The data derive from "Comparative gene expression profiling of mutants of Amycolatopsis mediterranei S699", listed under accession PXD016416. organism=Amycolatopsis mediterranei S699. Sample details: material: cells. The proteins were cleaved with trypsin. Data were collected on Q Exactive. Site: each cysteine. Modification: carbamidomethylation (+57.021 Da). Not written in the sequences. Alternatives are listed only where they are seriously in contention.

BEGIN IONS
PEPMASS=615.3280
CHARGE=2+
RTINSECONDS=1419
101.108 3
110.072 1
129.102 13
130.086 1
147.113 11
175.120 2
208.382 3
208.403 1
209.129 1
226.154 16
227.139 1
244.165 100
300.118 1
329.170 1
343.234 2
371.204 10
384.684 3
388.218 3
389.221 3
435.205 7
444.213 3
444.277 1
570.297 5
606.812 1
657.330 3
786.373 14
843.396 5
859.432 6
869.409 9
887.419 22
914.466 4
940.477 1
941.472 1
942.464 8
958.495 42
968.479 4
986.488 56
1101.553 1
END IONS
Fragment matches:
* 147.113 = y1 +K
* 244.165 = y2 +P
* 343.234 = y3 +V
* 444.277 = y4 +T
* 371.204 = b3 +RVD
* 570.297 = b5 +QA
* 657.330 = b6 +S
* 329.170 = b6++
* 786.373 = b7 +E
* 887.419 = b8 +T
* 444.213 = b8++
* 986.488 = b9 +V
* 129.102 = y1-H2O
* 130.086 = y1-NH3
* 226.154 = y2-H2O
* 227.139 = y2-NH3
* 384.684 = b7-H2O++
* 869.409 = b8-H2O
* 435.205 = b8-H2O++
* 968.479 = b9-H2O
* 958.495 = a9
* 606.812 = precursor-NH3++
* 101.108 = imm(K)
Putative IDs: {"RVDQASETVPK": "99%"}
Chemical formula: C51H88N16O19; Monoisotopic mass: 1228.6412 Da; Error: +0.2 ppm; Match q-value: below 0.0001; Organism: Amycolatopsis mediterranei; Neutral mass: 1228.641 Da; Residues whose order the peaks leave open: R1-D3, Q4-A5